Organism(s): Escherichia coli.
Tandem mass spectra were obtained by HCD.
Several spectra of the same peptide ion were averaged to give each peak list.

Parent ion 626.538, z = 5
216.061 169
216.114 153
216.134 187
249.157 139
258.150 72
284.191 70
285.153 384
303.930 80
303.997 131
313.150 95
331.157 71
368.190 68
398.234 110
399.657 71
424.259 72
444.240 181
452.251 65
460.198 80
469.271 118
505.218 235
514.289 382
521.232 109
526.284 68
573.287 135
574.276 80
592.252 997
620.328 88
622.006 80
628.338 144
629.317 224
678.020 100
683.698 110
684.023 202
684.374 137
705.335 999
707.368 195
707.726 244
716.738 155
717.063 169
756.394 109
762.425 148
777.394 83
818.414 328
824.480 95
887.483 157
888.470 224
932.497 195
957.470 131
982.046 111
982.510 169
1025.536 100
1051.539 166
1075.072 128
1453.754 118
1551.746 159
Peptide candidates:
#1 GQVLAKPGTIKPHTKFESEVYILSKDEGG - 0.90
Elemental formula: C141H226N36O44
Matched intensity: 42%
Cleavages seen: 8 of 28
Peak labels: y_7 (705.335) | y_6 (592.252) | b_3 (285.153) | y_8 (818.414) | y_5 (505.218) | b_19^3+ 13C (684.023) | LSKD internal (444.240) | b_5 (469.271) | b_19^3+ (683.698) | b_4 (398.234) | SKD-18 internal (313.150) | SKDE internal (460.198) | SKD internal (331.157) | VLA internal (284.191) | b_5-17 (452.251)